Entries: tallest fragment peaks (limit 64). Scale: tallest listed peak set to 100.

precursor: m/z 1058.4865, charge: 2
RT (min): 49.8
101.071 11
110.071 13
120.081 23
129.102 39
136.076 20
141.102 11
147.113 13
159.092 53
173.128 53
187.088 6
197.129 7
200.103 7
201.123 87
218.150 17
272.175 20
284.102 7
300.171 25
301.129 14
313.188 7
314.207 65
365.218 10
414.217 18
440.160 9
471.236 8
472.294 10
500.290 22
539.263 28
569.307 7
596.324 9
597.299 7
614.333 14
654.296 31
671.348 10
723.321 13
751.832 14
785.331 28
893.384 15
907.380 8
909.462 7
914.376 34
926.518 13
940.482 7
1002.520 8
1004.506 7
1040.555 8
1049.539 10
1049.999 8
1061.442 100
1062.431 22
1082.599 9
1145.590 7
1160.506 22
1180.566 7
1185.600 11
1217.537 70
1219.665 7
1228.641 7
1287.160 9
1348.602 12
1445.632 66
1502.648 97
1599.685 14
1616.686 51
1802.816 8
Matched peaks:
y1 147.113
y2 218.150
y3 365.218
y4 539.263
y5 654.296
y6 785.331
y7 914.376
y8 1061.442
y9 1160.506
y10 1217.537
y12 1445.632
y12++ 723.321
y13 1502.648
y13++ 751.832
y14 1616.686
b2 201.123
b3 314.207
b4 500.290
b5 614.333
b6 671.348
y1-H2O 129.102
y14-NH3 1599.685
y15-NH3++ 893.384
b5-H2O 596.324
b5-NH3 597.299
a2 173.128
a4 472.294
internal-LW-CO 272.175
internal-LW 300.171
internal-WN 301.129
internal-LWN 414.217
internal-LWNG 471.236
immonium F 120.081
immonium W 159.092
Putative peptide: TVLWNGPMGVFEMDC[Propionamide]FAK
Confidence: 0.90
Elemental formula: C96H142N22O26S3; Mass error: -2.0 ppm; Backbone bonds with an ion: 15 of 17; Source protein: Phosphoglycerate kinase (pgk, B2UKW8); Order not shown by the fragments: T1-V2, P7-M8

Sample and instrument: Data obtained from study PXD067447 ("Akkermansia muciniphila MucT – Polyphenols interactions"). The biological source of the sample is Akkermansia muciniphila ATCC BAA-835. The sample: strain: MucT (ATCC BAA-835); material: cells; medium: basal medium; treatment: vehicle control; time: 21 h. Digestion protease: trypsin. Tandem mass spectra were obtained on Orbitrap Exploris 480 by means of HCD fragmentation.